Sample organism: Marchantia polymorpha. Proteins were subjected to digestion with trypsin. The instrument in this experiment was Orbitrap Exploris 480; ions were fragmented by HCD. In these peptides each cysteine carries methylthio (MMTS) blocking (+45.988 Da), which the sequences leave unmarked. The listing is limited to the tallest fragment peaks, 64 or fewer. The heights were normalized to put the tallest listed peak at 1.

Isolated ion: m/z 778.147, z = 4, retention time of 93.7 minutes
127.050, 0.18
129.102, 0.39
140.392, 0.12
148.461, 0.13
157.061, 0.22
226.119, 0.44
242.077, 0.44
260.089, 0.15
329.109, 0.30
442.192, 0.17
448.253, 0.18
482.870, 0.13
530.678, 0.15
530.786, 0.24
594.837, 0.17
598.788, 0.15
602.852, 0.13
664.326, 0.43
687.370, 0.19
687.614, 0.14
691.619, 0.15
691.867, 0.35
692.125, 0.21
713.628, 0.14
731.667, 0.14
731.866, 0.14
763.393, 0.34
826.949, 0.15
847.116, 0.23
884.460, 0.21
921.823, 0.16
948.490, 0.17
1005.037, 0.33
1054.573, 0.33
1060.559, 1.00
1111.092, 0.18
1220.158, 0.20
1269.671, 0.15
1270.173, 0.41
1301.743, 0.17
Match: GDSSPQTDTIVLQDHDVLKPSLVTDSVSR
Estimated confidence: 99%
Competing matches: none
Modified residues: none; Molecular formula: C131H217N37O50; Explained intensity: 62%; Bond coverage: 14 of 28; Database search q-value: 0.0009; Observed mass: 3108.559 Da
Annotation: int PQ (226.119), b3-H2O (242.077), b3 (260.089), b4-H2O (329.109), int PQTD (442.192), y4 (448.253), y10++ (530.786), y11++ (594.837), y6 (664.326), y7 (763.393), y15++ (826.949), y16++ (884.460), y25+++ (921.823), y17++ (948.490), y18++ (1005.037), y19++ (1054.573), y10 (1060.559), y23++ (1269.671), y23++ M+1 (1270.173), y12 (1301.743)